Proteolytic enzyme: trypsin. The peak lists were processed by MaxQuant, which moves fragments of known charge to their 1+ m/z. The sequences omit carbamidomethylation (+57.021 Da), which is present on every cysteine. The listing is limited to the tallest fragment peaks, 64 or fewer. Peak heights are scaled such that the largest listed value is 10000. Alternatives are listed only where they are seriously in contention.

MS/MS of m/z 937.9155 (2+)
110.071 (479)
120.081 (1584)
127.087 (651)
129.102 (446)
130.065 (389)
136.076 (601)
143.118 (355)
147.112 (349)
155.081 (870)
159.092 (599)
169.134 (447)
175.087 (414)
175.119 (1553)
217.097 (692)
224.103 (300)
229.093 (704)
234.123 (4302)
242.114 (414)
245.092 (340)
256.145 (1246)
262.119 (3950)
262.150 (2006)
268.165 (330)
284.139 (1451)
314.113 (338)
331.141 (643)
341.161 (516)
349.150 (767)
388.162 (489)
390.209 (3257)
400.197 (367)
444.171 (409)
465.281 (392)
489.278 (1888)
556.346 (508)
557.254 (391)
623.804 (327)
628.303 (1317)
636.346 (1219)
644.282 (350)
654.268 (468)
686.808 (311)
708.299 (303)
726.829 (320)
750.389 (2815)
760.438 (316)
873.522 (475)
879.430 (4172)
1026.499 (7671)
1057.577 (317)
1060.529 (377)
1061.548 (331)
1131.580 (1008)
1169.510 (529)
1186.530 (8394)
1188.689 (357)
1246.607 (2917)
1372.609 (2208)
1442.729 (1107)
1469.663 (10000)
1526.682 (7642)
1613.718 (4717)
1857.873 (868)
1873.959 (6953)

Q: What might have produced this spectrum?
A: NFSGPWCFENFVQSR (confident, 99%)

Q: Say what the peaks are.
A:
m/z 120.081: immonium F
m/z 127.087: internal GP-CO
m/z 155.081: internal GP
m/z 159.092: immonium W
m/z 175.119: y1
m/z 224.103: internal SGP-H2O
m/z 234.123: a2
m/z 242.114: internal SGP
m/z 245.092: b2-NH3
m/z 256.145: internal PW-CO
m/z 262.119: b2
m/z 262.150: y2
m/z 284.139: internal PW
m/z 331.141: b3-H2O
m/z 341.161: internal GPW
m/z 349.150: b3
m/z 388.162: b4-H2O
m/z 390.209: y3
m/z 444.171: internal PWC
m/z 489.278: y4
m/z 636.346: y5
m/z 686.808: y10++
m/z 750.389: y6
m/z 879.430: y7
m/z 1026.499: y8
m/z 1169.510: y9-NH3
m/z 1186.530: y9
m/z 1372.609: y10
m/z 1469.663: y11
m/z 1526.682: y12
m/z 1613.718: y13

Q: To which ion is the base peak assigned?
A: The identity of the m/z 1469.663 peak is y11: the last 11 residues (PWCFENFVQSR), charge 1+.

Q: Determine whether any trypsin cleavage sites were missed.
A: Missed cleavages: none.

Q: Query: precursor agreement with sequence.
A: We calculate m/z 937.9176, so the error is -2.2 ppm.